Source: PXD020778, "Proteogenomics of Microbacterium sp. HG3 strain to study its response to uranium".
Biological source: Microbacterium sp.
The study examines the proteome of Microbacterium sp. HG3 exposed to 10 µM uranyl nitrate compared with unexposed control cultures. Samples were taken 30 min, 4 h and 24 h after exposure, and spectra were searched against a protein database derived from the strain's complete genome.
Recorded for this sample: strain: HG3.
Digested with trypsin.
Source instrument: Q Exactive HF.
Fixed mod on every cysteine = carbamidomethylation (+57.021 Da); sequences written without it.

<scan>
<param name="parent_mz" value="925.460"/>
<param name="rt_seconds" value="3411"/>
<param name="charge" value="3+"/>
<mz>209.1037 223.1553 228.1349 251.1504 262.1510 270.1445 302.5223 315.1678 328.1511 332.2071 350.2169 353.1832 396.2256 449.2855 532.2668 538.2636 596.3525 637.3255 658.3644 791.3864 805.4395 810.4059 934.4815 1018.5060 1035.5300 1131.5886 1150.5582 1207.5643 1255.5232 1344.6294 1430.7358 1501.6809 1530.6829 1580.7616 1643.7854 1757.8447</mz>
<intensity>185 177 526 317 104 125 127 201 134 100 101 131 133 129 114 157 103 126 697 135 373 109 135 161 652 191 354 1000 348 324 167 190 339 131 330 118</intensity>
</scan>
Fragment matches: 1207.5643 (y10); 658.3644 (y5); 1035.5300 (y8); 228.1349 (b3); 805.4395 (y6); 1150.5582 (y9); 1530.6829 (y13); 1643.7854 (y14); 1344.6294 (y11); 251.1504 (internal HI); 315.1678 (b4); 1131.5886 (b12); 209.1037 (internal HA); 223.1553 (internal HI-28); 1430.7358 (b15); 1018.5060 (b11); 934.4815 (y7); 810.4059 (b9); 262.1510 (y2)
Leading candidate: AGVSTASVHAHIIGEHGDTEFPLWSR 0.99
Mods: none | Molecular formula: C123H184N36O38 | Calculated monoisotopic mass: 2773.3572 Da | Matched intensity: 73% | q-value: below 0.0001